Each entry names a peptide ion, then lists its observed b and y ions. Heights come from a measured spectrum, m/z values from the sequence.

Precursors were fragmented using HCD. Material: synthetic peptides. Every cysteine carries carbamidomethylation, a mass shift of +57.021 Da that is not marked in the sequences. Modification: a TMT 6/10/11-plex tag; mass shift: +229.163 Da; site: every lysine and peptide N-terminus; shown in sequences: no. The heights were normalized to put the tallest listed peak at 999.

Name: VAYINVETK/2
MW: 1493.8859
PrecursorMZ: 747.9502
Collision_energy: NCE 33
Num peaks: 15
329.2386 999 b_1
376.2757 428 y_1
400.2757 856 b_2
477.3234 571 y_2
563.3391 856 b_3
606.3660 428 y_3
676.4232 571 b_4
705.4344 285 y_4
790.4661 428 b_5
819.4774 714 y_5
889.5345 285 b_6
932.5614 428 y_6
1018.5771 285 b_7
1095.6248 285 y_7
1166.6619 571 y_8

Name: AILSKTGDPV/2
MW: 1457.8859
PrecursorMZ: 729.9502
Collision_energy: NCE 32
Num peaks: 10
215.1390 30 y_2
301.2073 50 b_1
414.2914 40 b_2
486.3363 20 b_5++
527.3754 20 b_3
536.8602 20 b_6++
565.3709 20 b_7++
614.4075 10 b_4
622.8843 999 b_8++
671.4108 10 b_9++

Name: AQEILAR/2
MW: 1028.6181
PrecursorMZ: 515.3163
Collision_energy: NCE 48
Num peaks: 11
175.1190 999 y_1
246.1561 140 y_2
301.2073 330 b_1
359.2401 90 y_3
429.2659 450 b_2
472.3242 160 y_4
558.3085 919 b_3
601.3668 30 y_5
671.3926 200 b_4
729.4254 30 y_6
784.4766 30 b_5